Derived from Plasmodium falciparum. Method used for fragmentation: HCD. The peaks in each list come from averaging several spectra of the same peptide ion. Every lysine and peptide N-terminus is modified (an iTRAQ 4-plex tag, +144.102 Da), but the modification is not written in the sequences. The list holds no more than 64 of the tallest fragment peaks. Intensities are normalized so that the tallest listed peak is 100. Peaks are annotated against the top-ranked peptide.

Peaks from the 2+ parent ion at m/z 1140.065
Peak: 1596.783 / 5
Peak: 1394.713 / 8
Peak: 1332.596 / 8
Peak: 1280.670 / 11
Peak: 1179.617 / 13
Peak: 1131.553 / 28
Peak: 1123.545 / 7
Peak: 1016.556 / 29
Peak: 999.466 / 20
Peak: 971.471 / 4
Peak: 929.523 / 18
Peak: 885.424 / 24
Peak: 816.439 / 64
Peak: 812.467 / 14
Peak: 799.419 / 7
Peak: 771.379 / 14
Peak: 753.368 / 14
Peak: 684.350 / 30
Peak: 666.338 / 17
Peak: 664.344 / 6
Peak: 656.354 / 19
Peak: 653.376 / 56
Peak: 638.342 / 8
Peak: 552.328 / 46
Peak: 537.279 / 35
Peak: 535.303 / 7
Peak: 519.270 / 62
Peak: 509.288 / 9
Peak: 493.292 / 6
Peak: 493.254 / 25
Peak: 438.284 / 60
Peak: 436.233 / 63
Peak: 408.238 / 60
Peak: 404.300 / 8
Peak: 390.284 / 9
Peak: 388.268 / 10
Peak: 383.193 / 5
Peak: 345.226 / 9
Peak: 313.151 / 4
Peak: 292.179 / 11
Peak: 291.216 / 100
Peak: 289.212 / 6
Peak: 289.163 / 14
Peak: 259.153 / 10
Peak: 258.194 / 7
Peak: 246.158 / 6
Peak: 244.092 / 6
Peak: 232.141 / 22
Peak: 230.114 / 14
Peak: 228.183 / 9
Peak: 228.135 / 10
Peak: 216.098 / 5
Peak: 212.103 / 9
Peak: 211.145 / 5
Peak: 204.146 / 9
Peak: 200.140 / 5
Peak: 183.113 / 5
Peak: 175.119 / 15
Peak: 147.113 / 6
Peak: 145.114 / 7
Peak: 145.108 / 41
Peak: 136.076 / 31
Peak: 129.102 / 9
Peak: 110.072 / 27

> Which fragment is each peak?
y1	291.216
y5	816.439
b3	436.233
b4-18	519.270
a3	408.238
y2	438.284
y4	653.376
y3	552.328
whole tag	145.108
b4	537.279
Imm-Y	136.076
b5	684.350
y7	1016.556
parent-17(2+)	1131.553
b7	885.424
b1	232.141
b8	999.466
a5	656.354
y6	929.523
b5-18	666.338
b6	771.379
b6-18	753.368
b2	289.163
y8	1179.617
y9	1280.670
a1	204.146
a4	509.288
b11-18	1332.596
y10	1394.713
y5-17	799.419
y3-17	535.303
internal NT	216.098
a8	971.471

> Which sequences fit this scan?
- SGFTFSNNTYSIYTNFK, very high

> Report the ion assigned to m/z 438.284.
The ion y2 accounts for m/z 438.284: the last 2 residues (FK), charge 1+.

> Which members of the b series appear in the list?
b1, b2, b3, b4, b5, b6, b7 and b8.

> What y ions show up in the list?
y1, y2, y3, y4, y5, y6, y7, y8, y9 and y10.